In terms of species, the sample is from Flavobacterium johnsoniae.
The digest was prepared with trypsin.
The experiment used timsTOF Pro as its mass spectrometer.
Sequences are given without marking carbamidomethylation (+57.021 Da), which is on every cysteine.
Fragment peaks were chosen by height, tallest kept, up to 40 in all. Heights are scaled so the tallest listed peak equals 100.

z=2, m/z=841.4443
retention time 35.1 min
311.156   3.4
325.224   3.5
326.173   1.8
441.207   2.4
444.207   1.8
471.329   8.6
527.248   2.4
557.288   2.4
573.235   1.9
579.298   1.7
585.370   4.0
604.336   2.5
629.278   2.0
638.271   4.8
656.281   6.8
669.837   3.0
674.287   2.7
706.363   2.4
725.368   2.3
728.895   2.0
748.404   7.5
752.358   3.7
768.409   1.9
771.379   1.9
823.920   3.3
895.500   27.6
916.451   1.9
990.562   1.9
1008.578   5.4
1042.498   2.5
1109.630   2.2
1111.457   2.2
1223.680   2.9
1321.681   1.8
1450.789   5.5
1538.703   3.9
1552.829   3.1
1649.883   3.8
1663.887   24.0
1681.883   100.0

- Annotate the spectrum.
  471.33 [y4], 585.37 [y5 +N], 895.50 [y7 +FY], 1008.58 [y8 +I], 1109.63 [y9 +T], 1223.68 [y10 +N], 1552.83 [y13 +TLD], 674.29 [b6], 1321.68 [y11-NH3], 768.41 [y13-NH3²⁺], 326.17 [b3-H2O], 656.28 [b6-H2O], 916.45 [b8-H2O], 1681.88 [precursor], 325.22 [internal PVK], 444.21 [internal TLDN]

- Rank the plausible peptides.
  ETLDNTIFYNPVKK
ID confidence: 0.99

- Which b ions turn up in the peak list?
  b6.

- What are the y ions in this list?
  y4, y5, y7, y8, y9, y10 and y13.

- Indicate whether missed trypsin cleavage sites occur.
  1 left uncut: after K13.

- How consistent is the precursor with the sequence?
  The theoretical value, m/z 841.4434, yields a relative error of +1.0 ppm.